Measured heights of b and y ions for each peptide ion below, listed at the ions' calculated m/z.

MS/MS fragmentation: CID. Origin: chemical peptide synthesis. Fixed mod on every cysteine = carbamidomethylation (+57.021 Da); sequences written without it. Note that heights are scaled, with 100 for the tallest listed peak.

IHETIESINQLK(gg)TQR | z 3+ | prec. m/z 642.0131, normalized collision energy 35
241.12; I=3 b4 2+
251.15; I=27 b2
297.67; I=3 b5 2+
303.18; I=6 y2
323.69; I=5 y4 2+
362.19; I=4 b6 2+
380.19; I=15 b3
404.23; I=54 y3
405.70; I=23 b7 2+
444.26; I=14 y6 2+
462.25; I=5 b8 2+
481.24; I=9 b4
501.28; I=23 y7 2+
519.27; I=18 b9 2+
557.82; I=9 y8 2+
583.30; I=41 b10 2+
594.32; I=15 b5
601.34; I=15 y9 2+
646.36; I=15 y4
665.86; I=5 y10 2+
722.40; I=11 y11 2+
723.37; I=19 b6
759.45; I=34 y5
760.91; I=39 b12 2+
772.92; I=24 y12 2+
810.40; I=32 b7
811.43; I=27 b13 2+
837.44; I=100 y13 2+
875.46; I=15 b14 2+
887.51; I=71 y6
905.97; I=33 y14 2+
923.48; I=18 b8
1001.55; I=15 y7
1037.53; I=9 b9
1165.58; I=4 b10
1278.67; I=3 b11

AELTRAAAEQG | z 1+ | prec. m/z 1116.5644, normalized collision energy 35
415.22; I=1 b4
571.32; I=13 b5
642.36; I=3 b6
702.35; I=4 y7
713.39; I=11 b7
784.43; I=12 b8
803.40; I=5 y8
913.47; I=86 b9
916.48; I=100 y9
1041.53; I=19 b10
1045.53; I=2 y10

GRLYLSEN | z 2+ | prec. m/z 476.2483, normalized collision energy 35
214.13; I=3 b2
262.10; I=12 y2
327.21; I=6 b3
345.70; I=3 b6 2+
349.14; I=47 y3
410.22; I=11 b7 2+
447.74; I=5 y7 2+
462.22; I=24 y4
490.28; I=23 b4
603.36; I=85 b5
625.28; I=4 y5
690.39; I=36 b6
738.37; I=6 y6
819.44; I=100 b7

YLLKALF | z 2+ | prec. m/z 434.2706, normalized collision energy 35
166.09; I=11 y1
277.15; I=40 b2
351.73; I=2 b6 2+
390.24; I=3 b3
478.30; I=9 y4
589.37; I=1 b5
591.39; I=100 y5
702.45; I=20 b6
704.47; I=4 y6

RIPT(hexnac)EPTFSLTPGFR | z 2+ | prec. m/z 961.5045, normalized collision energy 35
476.26; I=24 y4
561.80; I=2 y10 2+
577.31; I=5 y5
671.37; I=2 b4
690.39; I=7 y6
772.40; I=21 b12 2+
777.43; I=8 y7
778.39; I=3 y12 2+
800.41; I=38 b5
800.91; I=10 b13 2+
897.47; I=2 b6
924.49; I=9 y8
998.52; I=1 b7
1025.54; I=2 y9
1122.59; I=100 y10
1145.58; I=6 b8
1232.62; I=4 b9
1251.64; I=5 y11
1345.70; I=12 b10
1446.75; I=42 b11
1555.76; I=2 y12
1600.82; I=2 b13
1652.82; I=34 y13
1747.89; I=16 b14
1765.90; I=16 y14

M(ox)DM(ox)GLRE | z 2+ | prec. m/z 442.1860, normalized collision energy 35
148.06; I=4 y1
263.07; I=10 b2
304.16; I=28 y2
311.15; I=3 y5 2+
368.66; I=29 b6 2+
410.11; I=100 b3
417.25; I=3 y3
467.13; I=1 b4
474.27; I=25 y4
580.21; I=9 b5
621.30; I=18 y5
736.31; I=10 b6

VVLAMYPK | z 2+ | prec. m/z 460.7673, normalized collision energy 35
199.14; I=37 b2
312.23; I=12 b3
361.70; I=18 y6 2+
383.27; I=12 b4
407.23; I=17 y3
411.23; I=1 y7 2+
514.31; I=11 b5
538.27; I=20 y4
609.31; I=30 y5
722.39; I=100 y6
821.46; I=2 y7

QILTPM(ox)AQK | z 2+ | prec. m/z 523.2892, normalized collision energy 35
242.15; I=8 b2
346.21; I=8 y3
402.72; I=8 y7 2+
590.30; I=100 y5
691.34; I=28 y6
804.43; I=20 y7
917.51; I=16 y8

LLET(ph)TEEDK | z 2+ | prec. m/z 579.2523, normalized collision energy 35
227.18; I=47 b2
260.62; I=1 y4 2+
262.14; I=18 y2
356.22; I=12 b3
391.18; I=13 y3
466.17; I=8 y7 2+
520.22; I=27 y4
522.71; I=29 y8 2+
537.23; I=19 b4
621.27; I=26 y5
638.28; I=2 b5
767.32; I=4 b6
802.29; I=31 y6
896.36; I=9 b7
931.33; I=100 y7
1011.39; I=8 b8
1044.41; I=12 y8

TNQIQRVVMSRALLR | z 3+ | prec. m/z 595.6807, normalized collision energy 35
175.12; I=10 y1
216.10; I=6 b2
288.20; I=4 y2
314.72; I=2 y5 2+
344.16; I=9 b3
358.23; I=6 y6 2+
371.20; I=6 b6 2+
401.29; I=8 y3
420.74; I=4 b7 2+
423.75; I=9 y7 2+
457.24; I=7 b4
470.27; I=5 b8 2+
472.32; I=24 y4
473.29; I=20 y8 2+
522.82; I=19 y9 2+
535.79; I=4 b9 2+
579.31; I=21 b10 2+
585.30; I=8 b5
600.87; I=3 y10 2+
628.43; I=4 y5
657.36; I=51 b11 2+
664.90; I=5 y11 2+
692.88; I=12 b12 2+
715.46; I=5 y6
721.44; I=16 y12 2+
741.40; I=10 b6
749.42; I=33 b13 2+
785.47; I=8 y13 2+
805.96; I=100 b14 2+
840.47; I=10 b7
842.49; I=3 y14 2+
846.50; I=2 y7
939.54; I=5 b8
945.57; I=1 y8
1070.58; I=3 b9
1157.61; I=1 b10